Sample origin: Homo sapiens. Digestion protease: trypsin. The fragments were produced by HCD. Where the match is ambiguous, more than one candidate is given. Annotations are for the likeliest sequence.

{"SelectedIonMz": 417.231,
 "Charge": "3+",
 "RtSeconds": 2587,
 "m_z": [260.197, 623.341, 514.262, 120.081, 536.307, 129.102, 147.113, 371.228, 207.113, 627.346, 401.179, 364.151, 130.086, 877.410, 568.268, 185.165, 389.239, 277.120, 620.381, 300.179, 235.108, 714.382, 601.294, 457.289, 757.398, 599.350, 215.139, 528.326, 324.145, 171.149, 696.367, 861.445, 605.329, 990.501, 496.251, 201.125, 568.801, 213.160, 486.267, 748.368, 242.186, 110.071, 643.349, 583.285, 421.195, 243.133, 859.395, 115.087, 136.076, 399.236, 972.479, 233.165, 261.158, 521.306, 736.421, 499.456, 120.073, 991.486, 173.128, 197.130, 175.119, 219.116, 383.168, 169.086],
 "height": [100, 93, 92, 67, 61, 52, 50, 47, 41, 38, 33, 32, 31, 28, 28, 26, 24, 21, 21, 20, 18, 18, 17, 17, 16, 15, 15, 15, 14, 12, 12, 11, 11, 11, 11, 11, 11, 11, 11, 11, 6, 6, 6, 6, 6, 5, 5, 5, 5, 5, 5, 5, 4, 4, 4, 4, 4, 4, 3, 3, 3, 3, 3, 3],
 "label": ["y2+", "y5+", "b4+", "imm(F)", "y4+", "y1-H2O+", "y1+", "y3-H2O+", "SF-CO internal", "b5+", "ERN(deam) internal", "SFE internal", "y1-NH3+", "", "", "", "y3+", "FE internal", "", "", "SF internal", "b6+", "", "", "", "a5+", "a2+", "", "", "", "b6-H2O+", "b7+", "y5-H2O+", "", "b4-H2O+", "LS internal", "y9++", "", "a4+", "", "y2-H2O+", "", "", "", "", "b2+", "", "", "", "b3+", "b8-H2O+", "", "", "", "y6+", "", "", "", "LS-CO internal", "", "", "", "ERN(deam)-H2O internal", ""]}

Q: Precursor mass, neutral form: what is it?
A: It is 1248.671 Da, since (m/z − 1.00728) × 3 gives that value.

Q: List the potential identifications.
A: LERN(deam)LSFEIK
Conf.: confident, 99%

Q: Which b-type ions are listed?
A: b2, b3, b4, b5, b6 and b7.